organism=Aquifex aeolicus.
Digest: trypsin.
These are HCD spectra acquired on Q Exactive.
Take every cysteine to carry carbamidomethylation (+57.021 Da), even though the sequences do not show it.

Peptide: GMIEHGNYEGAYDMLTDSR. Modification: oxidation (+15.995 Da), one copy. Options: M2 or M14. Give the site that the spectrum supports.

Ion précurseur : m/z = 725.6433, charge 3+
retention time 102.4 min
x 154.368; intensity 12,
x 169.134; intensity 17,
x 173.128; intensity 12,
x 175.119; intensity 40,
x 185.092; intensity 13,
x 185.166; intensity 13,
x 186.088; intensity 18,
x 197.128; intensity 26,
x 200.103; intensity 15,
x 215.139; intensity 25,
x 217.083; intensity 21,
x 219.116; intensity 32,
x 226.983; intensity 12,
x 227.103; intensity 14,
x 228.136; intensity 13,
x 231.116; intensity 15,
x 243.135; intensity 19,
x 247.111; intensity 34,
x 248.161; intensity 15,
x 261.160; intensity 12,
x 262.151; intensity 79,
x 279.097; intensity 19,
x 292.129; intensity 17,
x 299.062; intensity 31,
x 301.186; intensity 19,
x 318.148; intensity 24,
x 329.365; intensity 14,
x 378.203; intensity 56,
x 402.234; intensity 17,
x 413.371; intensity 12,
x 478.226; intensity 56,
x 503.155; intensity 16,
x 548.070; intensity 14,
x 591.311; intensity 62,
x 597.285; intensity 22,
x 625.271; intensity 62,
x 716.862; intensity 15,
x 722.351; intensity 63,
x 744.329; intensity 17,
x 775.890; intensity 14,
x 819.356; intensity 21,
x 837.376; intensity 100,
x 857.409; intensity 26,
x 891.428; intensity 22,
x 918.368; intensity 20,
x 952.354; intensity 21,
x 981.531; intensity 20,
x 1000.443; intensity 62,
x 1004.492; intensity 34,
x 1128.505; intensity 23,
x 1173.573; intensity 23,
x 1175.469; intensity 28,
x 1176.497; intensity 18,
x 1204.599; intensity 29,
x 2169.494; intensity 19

y6 at 722.351, y7 at 837.376 and y8 at 1000.443: consistent with M2, not with M14. Site: M2. Peptide: GM[+15.9949]IEHGNYEGAYDMLTDSR.

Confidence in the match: 99%
Peak labels: 175.12 [y1 +R] | 262.15 [y2 +S] | 478.23 [y4 +TD] | 591.31 [y5 +L] | 722.35 [y6 +M] | 837.38 [y7 +D] | 1000.44 [y8 +Y] | 1128.51 [y10 +GA] | 318.15 [b3 +GM[+15.9949]I] | 918.37 [b8] | 1175.47 [b11 +EGA] | 819.36 [y7-H2O] | 292.13 [GAY internal]